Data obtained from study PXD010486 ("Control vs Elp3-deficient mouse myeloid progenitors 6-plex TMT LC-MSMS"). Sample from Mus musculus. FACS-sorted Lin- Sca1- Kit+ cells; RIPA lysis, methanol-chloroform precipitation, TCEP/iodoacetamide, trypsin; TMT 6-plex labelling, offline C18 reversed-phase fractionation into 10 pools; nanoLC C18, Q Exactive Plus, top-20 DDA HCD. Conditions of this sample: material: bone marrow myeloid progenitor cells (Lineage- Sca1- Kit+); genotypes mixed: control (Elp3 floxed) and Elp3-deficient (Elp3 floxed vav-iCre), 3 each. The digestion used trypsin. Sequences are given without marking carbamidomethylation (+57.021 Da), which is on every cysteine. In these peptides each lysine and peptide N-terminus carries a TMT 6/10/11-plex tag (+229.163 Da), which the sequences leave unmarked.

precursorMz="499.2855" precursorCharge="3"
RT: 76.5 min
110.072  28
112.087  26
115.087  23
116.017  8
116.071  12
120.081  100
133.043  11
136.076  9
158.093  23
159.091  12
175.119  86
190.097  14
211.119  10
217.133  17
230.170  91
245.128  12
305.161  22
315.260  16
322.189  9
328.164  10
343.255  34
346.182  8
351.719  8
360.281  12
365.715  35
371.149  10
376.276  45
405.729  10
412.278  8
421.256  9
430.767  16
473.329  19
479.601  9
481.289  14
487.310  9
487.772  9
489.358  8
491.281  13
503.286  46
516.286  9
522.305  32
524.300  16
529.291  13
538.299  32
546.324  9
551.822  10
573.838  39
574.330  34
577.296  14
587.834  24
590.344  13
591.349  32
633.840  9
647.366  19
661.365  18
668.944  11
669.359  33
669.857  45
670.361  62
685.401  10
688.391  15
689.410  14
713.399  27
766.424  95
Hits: {"ICARPFTVFR": 0.99}
Modifications: only the fixed ones; Molecular formula: C66[13C]4H111N18[15N]O15S; Protein: Pre-mRNA-splicing factor RBM22 (Rbm22, Q8BHS3); Location: 47-56; Protein's organism: Mus musculus; Observed mass: 1494.835 Da; Residues whose order the peaks leave open: A3-R4, P5-F6
Assigned peaks: 112.087 [immonium R-NH3] | 120.081 [immonium F] | 133.043 [immonium C(cam)] | 158.093 [y1-NH3+] | 175.119 [y1+] | 217.133 [int(PF-CO)] | 230.170 [whole tag] | 245.128 [int(PF)] | 305.161 [y2-NH3+] | 315.260 [a1+] | 322.189 [y2+] | 343.255 [b1+] | 365.715 [b4++] | 405.729 [b5-NH3++] | 421.256 [y3+] | 487.772 [b6++] | 503.286 [b2+] | 522.305 [y4+] | 529.291 [b7-H2O++] | 538.299 [b7++] | 546.324 [a3+] | 577.296 [y9++] | 587.834 [b8++] | 661.365 [b9++] | 713.399 [b4-NH3+] | 766.424 [y6+]